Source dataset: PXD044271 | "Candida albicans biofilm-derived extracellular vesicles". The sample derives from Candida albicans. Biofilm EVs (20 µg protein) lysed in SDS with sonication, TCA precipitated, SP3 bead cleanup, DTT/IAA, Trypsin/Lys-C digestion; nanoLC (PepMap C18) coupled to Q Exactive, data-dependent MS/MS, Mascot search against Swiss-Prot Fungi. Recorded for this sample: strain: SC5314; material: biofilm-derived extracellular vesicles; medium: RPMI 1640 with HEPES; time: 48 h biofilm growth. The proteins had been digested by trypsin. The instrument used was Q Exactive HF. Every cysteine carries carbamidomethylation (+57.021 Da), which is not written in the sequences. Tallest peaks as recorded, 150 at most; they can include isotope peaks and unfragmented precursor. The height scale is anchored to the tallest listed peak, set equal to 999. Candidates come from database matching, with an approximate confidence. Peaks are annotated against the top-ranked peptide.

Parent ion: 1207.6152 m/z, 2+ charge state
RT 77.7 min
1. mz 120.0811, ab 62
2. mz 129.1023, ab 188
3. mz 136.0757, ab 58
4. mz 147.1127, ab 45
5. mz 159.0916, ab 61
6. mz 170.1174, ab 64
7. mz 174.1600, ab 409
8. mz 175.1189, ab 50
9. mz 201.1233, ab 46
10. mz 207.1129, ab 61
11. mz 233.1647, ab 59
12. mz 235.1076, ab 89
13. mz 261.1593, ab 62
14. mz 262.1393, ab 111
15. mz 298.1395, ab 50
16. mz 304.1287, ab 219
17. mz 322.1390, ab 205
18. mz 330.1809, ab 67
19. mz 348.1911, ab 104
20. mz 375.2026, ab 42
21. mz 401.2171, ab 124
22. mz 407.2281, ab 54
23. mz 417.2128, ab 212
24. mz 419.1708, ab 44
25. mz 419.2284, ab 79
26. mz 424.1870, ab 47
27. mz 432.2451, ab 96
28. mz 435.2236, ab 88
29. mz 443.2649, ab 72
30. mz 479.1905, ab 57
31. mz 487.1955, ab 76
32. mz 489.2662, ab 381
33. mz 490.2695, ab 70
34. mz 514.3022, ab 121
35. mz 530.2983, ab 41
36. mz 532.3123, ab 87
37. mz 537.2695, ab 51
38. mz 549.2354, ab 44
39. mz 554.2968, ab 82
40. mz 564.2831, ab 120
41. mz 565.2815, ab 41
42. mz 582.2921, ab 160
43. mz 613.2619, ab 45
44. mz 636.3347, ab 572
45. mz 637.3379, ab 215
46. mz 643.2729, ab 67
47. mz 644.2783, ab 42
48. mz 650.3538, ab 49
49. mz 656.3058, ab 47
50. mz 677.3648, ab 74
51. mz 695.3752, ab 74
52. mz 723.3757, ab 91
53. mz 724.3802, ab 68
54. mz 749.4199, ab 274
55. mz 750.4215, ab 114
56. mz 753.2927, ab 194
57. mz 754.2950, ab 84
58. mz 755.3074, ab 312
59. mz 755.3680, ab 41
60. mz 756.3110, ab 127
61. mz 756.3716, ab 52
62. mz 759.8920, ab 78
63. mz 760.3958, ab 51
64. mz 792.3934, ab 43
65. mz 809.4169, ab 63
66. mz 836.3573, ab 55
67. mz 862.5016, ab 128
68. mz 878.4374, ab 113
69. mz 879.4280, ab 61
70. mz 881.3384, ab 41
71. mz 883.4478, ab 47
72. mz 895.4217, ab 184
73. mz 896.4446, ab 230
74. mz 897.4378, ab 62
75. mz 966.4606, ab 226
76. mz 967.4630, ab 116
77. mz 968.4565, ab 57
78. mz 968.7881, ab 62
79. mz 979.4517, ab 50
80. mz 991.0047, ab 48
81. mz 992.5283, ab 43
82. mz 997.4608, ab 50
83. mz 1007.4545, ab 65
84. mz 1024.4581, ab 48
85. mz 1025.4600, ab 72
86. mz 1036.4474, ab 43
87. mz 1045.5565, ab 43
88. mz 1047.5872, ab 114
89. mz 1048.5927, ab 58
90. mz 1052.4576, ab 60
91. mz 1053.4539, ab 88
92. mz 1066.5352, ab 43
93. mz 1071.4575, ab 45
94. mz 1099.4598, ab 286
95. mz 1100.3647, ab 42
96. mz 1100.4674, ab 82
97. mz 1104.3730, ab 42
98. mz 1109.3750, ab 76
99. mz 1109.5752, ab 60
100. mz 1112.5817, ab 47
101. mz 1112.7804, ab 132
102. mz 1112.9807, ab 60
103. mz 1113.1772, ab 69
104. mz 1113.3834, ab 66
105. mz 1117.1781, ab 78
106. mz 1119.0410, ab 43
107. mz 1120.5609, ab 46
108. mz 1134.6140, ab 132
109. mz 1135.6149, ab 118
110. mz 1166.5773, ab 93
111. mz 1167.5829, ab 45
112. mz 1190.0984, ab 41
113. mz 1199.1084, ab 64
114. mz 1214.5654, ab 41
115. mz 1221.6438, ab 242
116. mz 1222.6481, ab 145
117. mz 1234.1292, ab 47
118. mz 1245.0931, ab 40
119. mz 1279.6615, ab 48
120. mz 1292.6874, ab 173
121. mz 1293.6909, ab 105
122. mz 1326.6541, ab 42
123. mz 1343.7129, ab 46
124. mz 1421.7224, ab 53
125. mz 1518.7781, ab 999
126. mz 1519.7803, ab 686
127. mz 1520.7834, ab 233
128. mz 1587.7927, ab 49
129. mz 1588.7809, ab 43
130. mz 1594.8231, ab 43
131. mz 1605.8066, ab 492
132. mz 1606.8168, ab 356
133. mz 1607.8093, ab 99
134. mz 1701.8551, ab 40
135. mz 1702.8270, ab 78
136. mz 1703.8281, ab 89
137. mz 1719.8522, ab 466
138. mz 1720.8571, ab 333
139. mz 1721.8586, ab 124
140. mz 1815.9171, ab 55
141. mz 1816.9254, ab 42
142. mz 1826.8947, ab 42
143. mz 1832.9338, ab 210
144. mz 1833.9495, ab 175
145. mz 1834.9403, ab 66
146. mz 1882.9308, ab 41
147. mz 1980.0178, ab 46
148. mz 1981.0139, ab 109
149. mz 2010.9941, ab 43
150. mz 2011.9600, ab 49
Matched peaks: imm F at 120.0811; y1-H2O+ at 129.1023; imm Y at 136.0757; y1+ at 147.1127; internal-SL at 201.1233; a2+ at 207.1129; internal-LF-CO at 233.1647; b2+ at 235.1076; internal-LF at 261.1593; y2+ at 262.1393; internal-PEA at 298.1395; b3-H2O+ at 304.1287; b3+ at 322.1390; internal-SLF-H2O at 330.1809; internal-SLF at 348.1911; internal-FLN at 375.2026; a4+ at 407.2281; b4-H2O+ at 417.2128; y4+ at 432.2451; b4+ at 435.2236; y5+ at 489.2662; y5+ 13C at 490.2695; a5+ at 554.2968; b5-H2O+ at 564.2831; b5-H2O+ 13C at 565.2815; b5+ at 582.2921; y6+ at 636.3347; y6+ 13C at 637.3379; b6-H2O+ at 677.3648; b6+ at 695.3752; y7+ at 749.4199; y7+ 13C at 750.4215; y15++ at 759.8920; y15++ 13C at 760.3958; b7-NH3+ at 792.3934; b7+ at 809.4169; y8+ at 862.5016; b8-H2O+ at 878.4374; b8-NH3+ at 879.4280; b8+ at 896.4446; y10+ at 1047.5872; y10+ 13C at 1048.5927; y11+ at 1134.6140; y11+ 13C at 1135.6149; precursor-NH3++ at 1199.1084; y12+ at 1221.6438; y12+ 13C at 1222.6481; y13+ at 1292.6874; y13+ 13C at 1293.6909; y14+ at 1421.7224; y15+ at 1518.7781; y15+ 13C at 1519.7803; y15+ 13C2 at 1520.7834; y16-H2O+ at 1587.7927; y16+ at 1605.8066; y16+ 13C at 1606.8168; y16+ 13C2 at 1607.8093; y17-H2O+ at 1701.8551; y17-NH3+ at 1702.8270; y17-NH3+ 13C at 1703.8281; y17+ at 1719.8522; y17+ 13C at 1720.8571; y17+ 13C2 at 1721.8586; y18-NH3+ at 1815.9171; y18-NH3+ 13C at 1816.9254; y18+ at 1832.9338; y18+ 13C at 1833.9495; y18+ 13C2 at 1834.9403; y19+ at 1980.0178
Best candidate: AYSLFLNSPEASSGQIIFGGIDK
Confidence: very strong, 99%
Also possible: none close
PTMs: none
Monoisotopic mass: 2413.2165 Da
Specificity: one end was not made by the enzyme